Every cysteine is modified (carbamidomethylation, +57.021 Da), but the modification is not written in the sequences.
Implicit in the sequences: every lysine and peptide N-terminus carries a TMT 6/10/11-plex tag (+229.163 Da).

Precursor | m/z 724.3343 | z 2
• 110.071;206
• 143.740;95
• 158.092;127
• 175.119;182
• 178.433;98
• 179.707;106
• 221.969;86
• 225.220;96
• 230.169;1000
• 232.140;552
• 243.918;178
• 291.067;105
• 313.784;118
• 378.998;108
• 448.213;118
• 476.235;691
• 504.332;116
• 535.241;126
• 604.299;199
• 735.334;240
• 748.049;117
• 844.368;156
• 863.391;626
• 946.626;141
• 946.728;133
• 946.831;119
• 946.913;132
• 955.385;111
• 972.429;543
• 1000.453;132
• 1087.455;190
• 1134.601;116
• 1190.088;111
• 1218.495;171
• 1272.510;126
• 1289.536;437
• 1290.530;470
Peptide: MDQMQHSEGR (confidence 99%)
PTMs: only the fixed ones
Formula: C54[13C]4H95N18[15N]O20S2
Monoisotopic mass: 1446.6547 Da
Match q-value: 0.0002
Observed mass: 1446.654 Da
Order not shown by the fragments: S7-E8
Identified fragments:
110.071	imm H
158.092	y(1)-NH3
175.119	y(1)
230.169	intact tag
232.140	y(2)
448.213	y(4)
476.235	b(2)
535.241	b(7)-H2O++
604.299	b(3)
735.334	b(4)
844.368	y(7)
863.391	b(5)
972.429	y(8)
1000.453	b(6)
1087.455	y(9)

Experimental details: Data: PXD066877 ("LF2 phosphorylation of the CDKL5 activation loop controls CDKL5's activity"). In terms of species, the sample is from Chlamydomonas reinhardtii. Sample details: method: TMT 6-plex, Q Exactive Plus. Enzymatic digestion was performed using trypsin. MS2 fragmentation method: HCD.